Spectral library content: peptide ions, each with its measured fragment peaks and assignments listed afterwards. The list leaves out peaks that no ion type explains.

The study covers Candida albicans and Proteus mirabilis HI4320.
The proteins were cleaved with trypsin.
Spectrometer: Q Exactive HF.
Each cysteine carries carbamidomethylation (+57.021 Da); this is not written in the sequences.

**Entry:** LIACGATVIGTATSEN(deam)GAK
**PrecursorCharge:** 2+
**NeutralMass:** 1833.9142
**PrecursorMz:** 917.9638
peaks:
129.103   28% y1-H2O
130.086   11% y1-NH3
133.044   20% C(cam) immonium
147.113   23% y1
173.093   8% internal AT
199.181   100% a2
204.081   8% internal AC-CO
218.060   11% internal CG
218.150   11% y2
227.175   68% b2
232.076   23% internal AC
275.172   63% y3
289.096   72% internal ACG
298.214   21% b3
329.184   7% internal GATV
345.159   7% internal IAC
360.134   20% internal ACGA
390.146   11% internal CGAT
390.199   81% y4
501.232   11% y5-H2O
519.241   20% y5
606.276   39% y6
669.341   11% b7-H2O
707.322   40% y7
778.361   29% y8
879.407   16% y9
936.427   89% y10
1031.504   9% y11-H2O
1032.492   7% y11-NH3
1049.511   56% y11
1148.573   19% y12
1231.624   7% y13-H2O
1249.625   21% y13
1320.669   7% y14
1377.682   11% y15
Chance of being right: 99%

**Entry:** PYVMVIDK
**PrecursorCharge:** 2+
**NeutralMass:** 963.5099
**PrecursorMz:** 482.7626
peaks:
129.102   50% y1-H2O
130.087   33% y1-NH3
136.076   100% Y immonium
147.113   41% y1
233.128   75% a2
261.123   38% b2
262.141   33% y2
330.185   20% internal VMV
360.190   21% b3
375.223   29% y3
394.181   19% internal YVM
474.291   12% y4
491.229   9% b4
493.247   6% internal YVMV
605.330   7% y5
704.401   7% y6
Chance of being right: 99%

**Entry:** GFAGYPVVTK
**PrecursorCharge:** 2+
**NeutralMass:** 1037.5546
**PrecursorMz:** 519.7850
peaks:
120.081   100% F immonium
129.102   8% y1-H2O
130.087   5% y1-NH3
136.076   18% Y immonium
147.113   7% y1
169.134   10% internal PV-CO
173.129   2% internal VT-CO
177.102   38% a2
191.118   1% internal FA-CO
197.128   11% internal PV
201.124   2% internal VT
205.097   10% b2
219.113   1% internal FA
248.160   7% y2
292.130   2% internal AGY
296.198   6% internal PVV
318.147   3% internal GYP
347.229   7% y3
397.247   2% internal PVVT
417.213   1% internal GYPV
543.351   13% y5
763.438   3% y7
834.476   2% y8
Chance of being right: 99%

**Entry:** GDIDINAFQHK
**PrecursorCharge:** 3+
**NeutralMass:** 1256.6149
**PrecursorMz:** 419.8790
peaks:
120.081   100% F immonium
129.102   49% y1-H2O
130.087   25% y1-NH3
145.061   19% a2
147.113   47% y1
173.055   17% b2
266.160   29% y2-H2O
284.172   47% y2
412.225   18% y3
559.302   17% y4
630.340   24% y5
744.380   28% y6
Chance of being right: 99%